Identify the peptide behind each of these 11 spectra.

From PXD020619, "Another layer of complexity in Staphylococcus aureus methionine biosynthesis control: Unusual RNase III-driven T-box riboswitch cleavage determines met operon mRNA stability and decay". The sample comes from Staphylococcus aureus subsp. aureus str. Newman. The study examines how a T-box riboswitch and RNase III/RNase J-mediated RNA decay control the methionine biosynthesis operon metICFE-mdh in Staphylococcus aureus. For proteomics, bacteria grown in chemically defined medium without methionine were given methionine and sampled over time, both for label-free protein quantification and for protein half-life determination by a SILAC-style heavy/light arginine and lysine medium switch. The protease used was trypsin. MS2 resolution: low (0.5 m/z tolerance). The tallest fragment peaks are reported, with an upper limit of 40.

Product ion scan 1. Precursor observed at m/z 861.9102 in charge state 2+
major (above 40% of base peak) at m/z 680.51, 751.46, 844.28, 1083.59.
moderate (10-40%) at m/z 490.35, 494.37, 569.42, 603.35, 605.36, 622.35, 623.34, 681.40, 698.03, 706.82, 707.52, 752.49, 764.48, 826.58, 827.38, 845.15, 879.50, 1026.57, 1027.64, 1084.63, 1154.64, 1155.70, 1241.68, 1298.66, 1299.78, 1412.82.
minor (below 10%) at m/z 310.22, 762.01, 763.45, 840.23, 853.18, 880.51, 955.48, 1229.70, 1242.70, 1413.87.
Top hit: FYNGSAGFQAGEFTVK
Confidence in the match: confident, 99%
Runners-up: -
Mods: none; Calculated monoisotopic mass: 1721.8049 Da
Peak annotations: 494.37 is y4, 680.51 is y6 +GE, 751.46 is y7 +A, 879.50 is y8 +Q, 1026.57 is y9 +F, 1083.59 is y10 +G, 1154.64 is y11 +A, 1241.68 is y12 +S, 1298.66 is y13 +G, 1412.82 is y14 +N, 706.82 is y14++, 569.42 is b5, 844.28 is b8 +AGF, 1229.70 is b12, 605.36 is y5-H2O, 698.03 is y14-H2O++, 622.35 is b6-H2O, 827.38 is b8-NH3, 955.48 is b9-NH3, 623.34 is b6-NH3 or y5, 853.18 is prec-H2O++, 681.40 is y6 isotope, 752.49 is y7 isotope, 845.15 is b8 isotope, 880.51 is y8 isotope, 1027.64 is y9 isotope, 1084.63 is y10 isotope, 1155.70 is y11 isotope, 1242.70 is y12 isotope, 1299.78 is y13 isotope, 1413.87 is y14 isotope

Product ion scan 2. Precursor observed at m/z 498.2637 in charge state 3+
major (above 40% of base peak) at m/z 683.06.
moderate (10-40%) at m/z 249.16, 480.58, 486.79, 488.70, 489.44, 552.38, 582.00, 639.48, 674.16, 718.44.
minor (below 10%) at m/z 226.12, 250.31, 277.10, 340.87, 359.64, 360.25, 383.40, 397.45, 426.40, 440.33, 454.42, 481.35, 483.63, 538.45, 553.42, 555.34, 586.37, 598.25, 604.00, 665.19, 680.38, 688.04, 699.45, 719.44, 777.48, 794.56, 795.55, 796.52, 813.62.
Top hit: KSDSPALNKGFNSK
Confidence in the match: confident, 99%
Runners-up: -
Mods: none; Calculated monoisotopic mass: 1491.7682 Da
Peak annotations: 552.38 is y5, 680.38 is y6 +K, 340.87 is y6++, 794.56 is y7 +N, 454.42 is y8++ +L, 538.45 is y10++ +PA, 582.00 is y11++ +S, 639.48 is y12++ +D, 683.06 is y13++ +S, 586.37 is b6, 699.45 is b7 +L, 813.62 is b8 +N, 777.48 is y7-NH3, 674.16 is b13++ or y13-H2O++, 553.42 is y5 isotope

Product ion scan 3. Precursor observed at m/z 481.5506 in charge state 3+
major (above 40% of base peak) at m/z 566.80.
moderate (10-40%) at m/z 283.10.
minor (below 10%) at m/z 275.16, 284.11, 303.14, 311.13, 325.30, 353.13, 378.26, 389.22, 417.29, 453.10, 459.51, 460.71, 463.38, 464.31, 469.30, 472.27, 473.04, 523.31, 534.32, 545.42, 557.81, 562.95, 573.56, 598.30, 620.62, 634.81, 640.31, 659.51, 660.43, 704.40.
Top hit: YFPDWHEAYSK
Confidence in the match: probable, 90%
Runners-up: -
Mods: none; Calculated monoisotopic mass: 1441.6303 Da
Peak annotations: 460.71 is y7++, 566.80 is y9++ +PD, 311.13 is b2 +YF, 283.10 is a2

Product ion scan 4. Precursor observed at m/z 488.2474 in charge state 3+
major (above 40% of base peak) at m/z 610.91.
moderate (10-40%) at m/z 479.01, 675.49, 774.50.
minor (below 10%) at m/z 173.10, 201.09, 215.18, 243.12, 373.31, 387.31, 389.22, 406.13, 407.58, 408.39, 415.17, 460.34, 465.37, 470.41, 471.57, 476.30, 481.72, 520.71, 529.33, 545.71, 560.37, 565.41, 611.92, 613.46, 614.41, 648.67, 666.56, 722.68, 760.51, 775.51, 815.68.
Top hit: LEYQNPGGSVKDR
Confidence in the match: probable, 90%
Runners-up: -
Mods: none; Calculated monoisotopic mass: 1461.7212 Da
Peak annotations: 529.33 is y10++, 610.91 is y11++ +Y, 675.49 is y12++ +E, 243.12 is b2 +LE, 373.31 is b6++, 215.18 is a2, 774.50 is a7

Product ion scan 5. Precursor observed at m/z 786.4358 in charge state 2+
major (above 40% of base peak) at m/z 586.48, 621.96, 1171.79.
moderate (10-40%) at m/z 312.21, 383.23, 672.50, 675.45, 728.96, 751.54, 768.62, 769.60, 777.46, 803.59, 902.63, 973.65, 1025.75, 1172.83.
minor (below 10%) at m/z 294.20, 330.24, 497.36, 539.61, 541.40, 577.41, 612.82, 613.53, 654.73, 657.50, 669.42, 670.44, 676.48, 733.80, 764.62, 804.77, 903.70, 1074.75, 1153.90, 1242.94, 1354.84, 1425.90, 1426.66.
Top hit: DLTAPTAVKPTTSAAK
Confidence in the match: confident, 99%
Runners-up: -
Mods: none; Calculated monoisotopic mass: 1570.8566 Da
Peak annotations: 675.45 is y7, 803.59 is y8 +K, 902.63 is y9 +V, 973.65 is y10 +A, 1074.75 is y11 +T, 1171.79 is y12 +P, 586.48 is y12++, 1242.94 is y13 +A, 621.96 is y13++, 672.50 is y14++ +T, 728.96 is y15++ +L, 330.24 is b3 +DLT, 670.44 is b7, 1354.84 is b14, 1425.90 is b15 +A, 657.50 is y7-H2O, 1153.90 is y12-H2O, 577.41 is y12-H2O++, 312.21 is b3-H2O, 383.23 is b4-H2O, 751.54 is b8-H2O, 777.46 is prec-H2O++, 676.48 is y7 isotope, 804.77 is y8 isotope, 903.70 is y9 isotope, 1172.83 is y12 isotope

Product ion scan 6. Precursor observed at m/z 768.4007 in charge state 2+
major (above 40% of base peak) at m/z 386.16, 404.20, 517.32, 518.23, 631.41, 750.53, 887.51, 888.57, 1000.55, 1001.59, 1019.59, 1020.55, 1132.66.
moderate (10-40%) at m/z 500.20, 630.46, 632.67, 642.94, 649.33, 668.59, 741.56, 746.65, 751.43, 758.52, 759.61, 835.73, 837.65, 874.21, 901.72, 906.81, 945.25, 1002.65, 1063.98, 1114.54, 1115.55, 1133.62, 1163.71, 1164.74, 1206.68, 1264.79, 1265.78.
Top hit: EAATYIEQLIEQK
Confidence in the match: confident, 99%
Runners-up: -
Mods: none; Calculated monoisotopic mass: 1534.7879 Da
Peak annotations: 404.20 is y3 +EQK, 517.32 is y4 +I, 630.46 is y5 +L, 758.52 is y6 +Q, 887.51 is y7 +E, 1000.55 is y8 +I, 1163.71 is y9 +Y, 1264.79 is y10 +T, 668.59 is y11++ +A, 649.33 is b6, 1019.59 is b9 +EQL, 1132.66 is b10 +I, 741.56 is y6-NH3, 631.41 is b6-H2O, 888.57 is y7 isotope, 1133.62 is b10 isotope, 1164.74 is y9 isotope, 1265.78 is y10 isotope

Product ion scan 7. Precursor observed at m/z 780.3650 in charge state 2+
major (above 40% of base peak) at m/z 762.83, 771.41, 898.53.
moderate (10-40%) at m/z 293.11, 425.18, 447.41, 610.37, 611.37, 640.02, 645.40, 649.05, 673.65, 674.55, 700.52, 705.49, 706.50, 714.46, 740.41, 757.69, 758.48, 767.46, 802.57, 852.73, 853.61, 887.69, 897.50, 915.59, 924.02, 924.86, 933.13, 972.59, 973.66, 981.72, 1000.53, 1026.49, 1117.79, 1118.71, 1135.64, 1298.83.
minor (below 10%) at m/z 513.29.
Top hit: QTSKDLELGYYEN
Confidence in the match: confident, 99%
Runners-up: -
Mods: none; Calculated monoisotopic mass: 1558.7151 Da
Peak annotations: 425.18 is y3 +YEN, 645.40 is y5 +GY, 758.48 is y6 +L, 1000.53 is y8 +LE, 673.65 is b6, 802.57 is b7 +E, 915.59 is b8 +L, 972.59 is b9 +G, 1135.64 is b10 +Y, 1298.83 is b11 +Y, 714.46 is b12++ +E, 740.41 is y6-H2O, 897.50 is b8-H2O, 898.53 is b8-NH3, 1117.79 is b10-H2O, 1118.71 is b10-NH3, 887.69 is y7 or a8, 771.41 is prec-H2O++

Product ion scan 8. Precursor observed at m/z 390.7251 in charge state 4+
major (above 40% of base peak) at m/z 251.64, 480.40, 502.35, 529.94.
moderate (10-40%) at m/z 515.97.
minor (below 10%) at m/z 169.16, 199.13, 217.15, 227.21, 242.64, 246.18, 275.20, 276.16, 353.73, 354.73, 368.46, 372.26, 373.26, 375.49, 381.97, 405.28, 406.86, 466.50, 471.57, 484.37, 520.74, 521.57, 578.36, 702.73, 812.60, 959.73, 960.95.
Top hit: KLDKEVVFVPETR
Confidence in the match: confident, 99%
Runners-up: -
Mods: none; Calculated monoisotopic mass: 1558.8719 Da
Peak annotations: 276.16 is y2 +TR, 405.28 is y3 +E, 502.35 is y4 +P, 251.64 is y4++, 812.60 is b7, 406.86 is b7++, 480.40 is b8++ +F, 529.94 is b9++ +V, 353.73 is b9+++, 578.36 is b10++ +P, 484.37 is y4-H2O, 471.57 is b8-H2O++

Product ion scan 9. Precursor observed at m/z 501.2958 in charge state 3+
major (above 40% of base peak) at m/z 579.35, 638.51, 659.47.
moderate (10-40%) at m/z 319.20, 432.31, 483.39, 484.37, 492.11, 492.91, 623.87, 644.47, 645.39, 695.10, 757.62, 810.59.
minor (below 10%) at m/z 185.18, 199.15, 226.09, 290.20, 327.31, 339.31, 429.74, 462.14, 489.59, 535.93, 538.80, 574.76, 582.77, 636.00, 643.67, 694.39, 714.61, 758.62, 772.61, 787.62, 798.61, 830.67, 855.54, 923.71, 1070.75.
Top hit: IAATKPEVIFISGR
Confidence in the match: confident, 99%
Runners-up: -
Mods: none; Calculated monoisotopic mass: 1500.8664 Da
Peak annotations: 319.20 is y3 +SGR, 432.31 is y4 +I, 579.35 is y5 +F, 290.20 is y5++, 623.87 is y11++, 659.47 is y12++ +A, 695.10 is y13++ +A, 185.18 is b2 +IA, 810.59 is b8, 923.71 is b9 +I, 1070.75 is b10 +F, 535.93 is b10++, 636.00 is b12++ +IS, 339.31 is b4-H2O, 694.39 is b7-NH3

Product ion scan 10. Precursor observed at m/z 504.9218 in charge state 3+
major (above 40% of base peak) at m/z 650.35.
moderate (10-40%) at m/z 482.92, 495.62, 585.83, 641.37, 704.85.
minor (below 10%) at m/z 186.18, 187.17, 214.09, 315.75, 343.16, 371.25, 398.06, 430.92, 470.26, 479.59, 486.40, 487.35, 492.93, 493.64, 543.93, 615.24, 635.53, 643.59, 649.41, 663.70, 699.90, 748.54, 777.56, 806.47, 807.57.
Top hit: NVEYFTEMPVRK
Confidence in the match: probable, 90%
Runners-up: -
Mods: none; Calculated monoisotopic mass: 1511.7442 Da
Peak annotations: 585.83 is y9++, 650.35 is y10++ +E, 699.90 is y11++ +V, 214.09 is b2 +NV, 641.37 is y10-H2O++, 186.18 is a2, 495.62 is y8-H2O++ or y8-NH3++

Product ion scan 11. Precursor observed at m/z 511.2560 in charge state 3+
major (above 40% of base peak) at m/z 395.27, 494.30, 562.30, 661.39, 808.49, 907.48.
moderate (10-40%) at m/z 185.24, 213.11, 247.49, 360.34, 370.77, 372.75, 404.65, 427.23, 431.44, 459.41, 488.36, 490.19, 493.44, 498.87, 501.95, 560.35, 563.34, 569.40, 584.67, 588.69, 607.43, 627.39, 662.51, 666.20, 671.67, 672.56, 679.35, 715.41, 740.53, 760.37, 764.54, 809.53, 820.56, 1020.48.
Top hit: EAYGNKDFIVGYR
Confidence in the match: confident, 99%
Runners-up: -
Mods: none; Calculated monoisotopic mass: 1530.7467 Da
Peak annotations: 395.27 is y3 +GYR, 494.30 is y4 +V, 607.43 is y5 +I, 584.67 is y10++, 666.20 is y11++ +Y, 569.40 is b10++, 679.35 is b12++ +GY, 760.37 is b7-H2O, 560.35 is b10-H2O++